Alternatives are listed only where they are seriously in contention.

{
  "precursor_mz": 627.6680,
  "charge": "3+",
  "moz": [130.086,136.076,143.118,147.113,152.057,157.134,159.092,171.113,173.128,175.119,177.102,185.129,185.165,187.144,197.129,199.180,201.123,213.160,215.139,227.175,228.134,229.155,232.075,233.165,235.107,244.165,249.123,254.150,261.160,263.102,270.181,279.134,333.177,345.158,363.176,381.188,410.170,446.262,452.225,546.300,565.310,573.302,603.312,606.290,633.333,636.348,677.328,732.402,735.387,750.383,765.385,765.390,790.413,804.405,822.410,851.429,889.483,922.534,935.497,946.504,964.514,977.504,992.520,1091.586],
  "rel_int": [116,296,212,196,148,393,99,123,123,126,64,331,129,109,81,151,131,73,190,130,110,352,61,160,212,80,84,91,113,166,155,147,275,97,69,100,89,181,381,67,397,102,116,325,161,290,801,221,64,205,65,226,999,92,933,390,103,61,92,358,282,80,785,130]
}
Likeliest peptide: (+57.02)-VSHALAEGLGVIAC(+57.02)IGEK
Certainty: tentative, 45%
Other possibilities: VSH(+57.02)ALAEGLGVIAC(+57.02)IGEK (doubtful, 25%); other (doubtful, 30%)
Precursor neutral mass: 1879.982 Da
Ion assignments for the leading candidate:
790.413,y7+
822.410,b8+
677.328,y6+
992.520,b10+
565.310,b5+
157.134,int AL-CO
452.225,b4+
946.504,y9+
185.129,int AL
606.290,y5+
636.348,b6+
333.177,y3+
765.390,b7+
143.118,int GL-CO
147.113,y1+
446.262,y4+
270.181,int LGV
1091.586,b11+
185.165,int VI-CO
171.113,int GL
130.086,y1-NH3+
228.134,int GLG
889.483,y8+
381.188,b3+
345.158,int IAC(+57.02)
804.405,b8-H2O+
935.497,b9+
213.160,int VI
363.176,b3-H2O+
546.300,b11++
232.075,int AC(+57.02)

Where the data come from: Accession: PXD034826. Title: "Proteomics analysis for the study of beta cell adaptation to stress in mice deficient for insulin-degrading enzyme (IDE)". This one is from Mus musculus. Recorded for this sample: strain: NOD; material: pancreatic islets. Cleaved with trypsin. Which instrument? timsTOF. Peaks come from MaxQuant's processed lists, in which most multiply charged fragments are given as 1+.